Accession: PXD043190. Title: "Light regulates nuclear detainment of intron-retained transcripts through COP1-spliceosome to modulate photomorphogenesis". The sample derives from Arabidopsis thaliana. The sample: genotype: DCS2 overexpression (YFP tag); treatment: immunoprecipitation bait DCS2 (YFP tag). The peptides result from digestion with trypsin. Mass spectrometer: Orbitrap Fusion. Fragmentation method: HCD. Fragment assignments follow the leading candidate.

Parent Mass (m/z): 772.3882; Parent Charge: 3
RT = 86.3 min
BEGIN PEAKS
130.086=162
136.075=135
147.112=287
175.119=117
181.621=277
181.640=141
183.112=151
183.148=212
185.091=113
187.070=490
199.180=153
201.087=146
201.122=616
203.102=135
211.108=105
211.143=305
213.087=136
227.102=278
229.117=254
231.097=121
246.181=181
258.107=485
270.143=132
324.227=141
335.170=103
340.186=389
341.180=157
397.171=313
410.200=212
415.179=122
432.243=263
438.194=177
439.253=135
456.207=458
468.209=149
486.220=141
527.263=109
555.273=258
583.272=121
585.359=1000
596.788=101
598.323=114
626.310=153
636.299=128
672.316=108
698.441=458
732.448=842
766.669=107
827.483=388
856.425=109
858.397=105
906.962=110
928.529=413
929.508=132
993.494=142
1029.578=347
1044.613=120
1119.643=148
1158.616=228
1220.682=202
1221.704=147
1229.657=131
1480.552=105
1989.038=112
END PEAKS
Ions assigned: 147.112 [y1], 246.181 [y2], 585.359 [y5], 698.441 [y6], 827.483 [y7], 928.529 [y8], 1029.578 [y9], 1158.616 [y10], 1229.657 [y11], 229.117 [b2], 415.179 [b4], 486.220 [b5], 583.272 [b6], 130.086 [y1-NH3], 906.962 [y17-NH3²⁺], 211.108 [b2-H2O], 397.171 [b4-H2O], 468.209 [b5-H2O], 636.299 [b7-H2O], 201.122 [a2], 555.273 [a6], 258.107 [int GEA], 270.143 [int PAT], 340.186 [int ELP], 341.180 [int APAT], 439.253 [int PEIV]
Suggested sequence: EVGEAPATTTEAETTELPEIVK
Confidence: secure
PTMs: none
Molecular formula: C99H163N23O40
Mass error: +0.0 ppm
Bonds covered: 13 of 21
Observed mass: 2314.143 Da